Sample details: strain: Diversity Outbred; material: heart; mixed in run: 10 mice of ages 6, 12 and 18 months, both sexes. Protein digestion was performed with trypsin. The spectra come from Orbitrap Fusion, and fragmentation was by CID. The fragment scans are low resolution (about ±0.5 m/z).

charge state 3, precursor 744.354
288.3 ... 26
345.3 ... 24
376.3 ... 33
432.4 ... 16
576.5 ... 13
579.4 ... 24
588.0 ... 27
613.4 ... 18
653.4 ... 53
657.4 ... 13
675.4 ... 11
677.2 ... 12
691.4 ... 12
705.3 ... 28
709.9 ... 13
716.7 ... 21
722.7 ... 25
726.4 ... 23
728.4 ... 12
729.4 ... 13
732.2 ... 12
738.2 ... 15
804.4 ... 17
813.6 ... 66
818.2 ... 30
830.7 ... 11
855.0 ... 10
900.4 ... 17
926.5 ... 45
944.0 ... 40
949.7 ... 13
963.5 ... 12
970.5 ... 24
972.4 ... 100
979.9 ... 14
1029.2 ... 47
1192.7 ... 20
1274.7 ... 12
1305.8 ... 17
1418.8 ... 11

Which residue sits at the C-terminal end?
It is arginine (R).

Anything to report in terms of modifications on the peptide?
Yes. Mods: a TMT 6/10/11-plex tag on the N-terminus, carbamidomethylation on C1 and oxidation on M12.

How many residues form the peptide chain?
17 residues.

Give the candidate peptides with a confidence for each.
[TMT6plex]-C[Carbamidomethyl]DLSNEEDILSM[Oxidation]FSAVR - 99%

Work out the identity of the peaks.
y3 345.3
y4 432.4
y5 579.4
b8-H2O++ 588.0
b9++ 653.4
b4 705.3
b10++ 709.9
y6 726.4
y7 813.6
b12-H2O++ 818.2
y15-H2O++ 855.0
b13++ 900.4
y8 926.5
b14++ 944.0
b15-H2O++ 970.5
b15++ 979.9
b16++ 1029.2
b8 1192.7
b9 1305.8
b10 1418.8

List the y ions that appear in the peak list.
y3, y4, y5, y6, y7 and y8.

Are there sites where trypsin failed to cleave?
Count: 0.

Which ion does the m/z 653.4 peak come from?
The peak at m/z 653.4 comes from b9++, that is, the first 9 residues (CDLSNEEDI), charge 2+.

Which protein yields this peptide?
Dehydrogenase/reductase SDR family member 11 (Dhrs11, Q3U0B3), residues 69 to 85.